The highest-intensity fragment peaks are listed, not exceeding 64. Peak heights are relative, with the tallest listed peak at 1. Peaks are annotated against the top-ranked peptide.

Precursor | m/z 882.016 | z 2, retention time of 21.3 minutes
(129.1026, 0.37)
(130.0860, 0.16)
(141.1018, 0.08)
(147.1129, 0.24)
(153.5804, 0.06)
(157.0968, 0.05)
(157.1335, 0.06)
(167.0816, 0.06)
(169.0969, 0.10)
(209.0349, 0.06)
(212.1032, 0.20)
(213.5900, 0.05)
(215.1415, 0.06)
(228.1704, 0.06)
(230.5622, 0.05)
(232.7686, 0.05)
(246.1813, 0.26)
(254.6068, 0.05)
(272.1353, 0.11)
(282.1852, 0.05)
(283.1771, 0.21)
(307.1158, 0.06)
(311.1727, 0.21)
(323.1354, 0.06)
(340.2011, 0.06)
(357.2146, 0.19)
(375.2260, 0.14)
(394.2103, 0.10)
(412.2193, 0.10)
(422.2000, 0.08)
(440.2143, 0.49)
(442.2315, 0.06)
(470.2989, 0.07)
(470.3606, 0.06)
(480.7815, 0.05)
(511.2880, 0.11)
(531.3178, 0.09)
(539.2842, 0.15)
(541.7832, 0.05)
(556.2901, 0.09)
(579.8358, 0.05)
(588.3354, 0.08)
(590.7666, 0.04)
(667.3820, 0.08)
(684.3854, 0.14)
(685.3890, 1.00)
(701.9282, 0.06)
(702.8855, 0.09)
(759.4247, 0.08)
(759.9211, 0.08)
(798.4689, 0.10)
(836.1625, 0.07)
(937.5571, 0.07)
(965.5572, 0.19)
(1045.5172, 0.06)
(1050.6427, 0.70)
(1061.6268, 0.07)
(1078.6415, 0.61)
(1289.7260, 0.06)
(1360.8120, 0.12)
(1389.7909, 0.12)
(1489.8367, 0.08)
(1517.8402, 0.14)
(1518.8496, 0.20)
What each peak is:
* 129.10 = y1-H2O
* 130.09 = y1-NH3
* 147.11 = y1
* 157.10 = internal GV
* 212.10 = internal PGG
* 228.17 = y2-H2O
* 246.18 = y2
* 272.14 = b2
* 311.17 = internal PGGV
* 340.20 = internal NKP
* 357.21 = y3-H2O
* 375.23 = y3
* 440.21 = internal PGGVE
* 531.32 = y5
* 539.28 = internal PGGVEV
* 556.29 = b5
* 579.84 = b11-NH3(2+)
* 588.34 = y6
* 667.38 = y7-H2O
* 684.39 = b6
* 685.39 = y7
* 759.42 = b15(2+)
* 759.92 = b15(2+)+i
* 798.47 = y8
* 937.56 = a9
* 965.56 = b9
* 1050.64 = a10
* 1061.63 = b10-NH3
* 1078.64 = b10
* 1289.73 = b13
* 1360.81 = y14-H2O
* 1517.84 = b15
* 1518.85 = b15+i
Possible peptides:
1. [Formyl]-SRIGNKPIAIPGGVEVK 85%
Modified residues: formylation on the N-terminus | Elemental formula: C78H135N23O23 | Calculated mass: 1762.0101 Da | Matched intensity: 75% | Source protein: Large ribosomal subunit protein uL6 (rplF, A0A0K2G9V7) | Neutral mass: 1762.017 Da

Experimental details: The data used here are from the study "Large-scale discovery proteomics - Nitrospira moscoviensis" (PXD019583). The sample was prepared from Nitrospira moscoviensis. The protease used was trypsin. The data come from Q Exactive.